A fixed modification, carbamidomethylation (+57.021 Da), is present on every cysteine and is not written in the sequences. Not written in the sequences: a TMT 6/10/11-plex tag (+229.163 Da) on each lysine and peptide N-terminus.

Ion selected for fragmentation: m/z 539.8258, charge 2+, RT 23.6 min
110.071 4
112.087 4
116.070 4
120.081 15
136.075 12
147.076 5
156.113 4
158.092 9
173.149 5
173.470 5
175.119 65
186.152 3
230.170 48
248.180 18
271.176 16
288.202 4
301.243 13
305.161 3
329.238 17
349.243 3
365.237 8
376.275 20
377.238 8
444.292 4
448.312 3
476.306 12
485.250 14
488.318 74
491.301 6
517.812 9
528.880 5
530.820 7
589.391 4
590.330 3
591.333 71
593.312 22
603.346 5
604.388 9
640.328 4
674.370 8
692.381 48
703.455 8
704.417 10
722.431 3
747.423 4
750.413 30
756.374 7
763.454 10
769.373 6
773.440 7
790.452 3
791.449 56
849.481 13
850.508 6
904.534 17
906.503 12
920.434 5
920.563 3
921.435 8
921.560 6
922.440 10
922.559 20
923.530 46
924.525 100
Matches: {"VFDTVIR": 0.99}
Molecular formula: C47[13C]4H84N11[15N]O13; Mass error: -1.4 ppm
Annotated peaks: 112.087 (R-NH3 immonium) | 120.081 (F immonium) | 158.092 (y1-NH3+) | 175.119 (y1+) | 230.170 (intact tag) | 271.176 (y2-NH3+) | 288.202 (y2+) | 301.243 (a1+) | 329.238 (b1+) | 448.312 (a2+) | 476.306 (b2+) | 488.318 (y4+) | 530.820 (p-H2O++) | 591.333 (b3+) | 603.346 (y5+) | 674.370 (b4-H2O+) | 692.381 (b4+) | 750.413 (y6+) | 763.454 (a5+) | 773.440 (b5-H2O+) | 791.449 (b5+) | 904.534 (b6+)

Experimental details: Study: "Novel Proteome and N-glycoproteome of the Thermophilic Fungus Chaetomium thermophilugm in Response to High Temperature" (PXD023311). The sample is from Thermochaetoides thermophila. Sample conditions: strain: CGMCC 3.17990; material: mycelium; medium: CCM medium; time: 3 days growth; temperature: 30, 50 and 55 °C mixed in one TMT set; fraction: 14. The sample was digested using trypsin. Recorded with HCD fragmentation (instrument: Q Exactive Plus).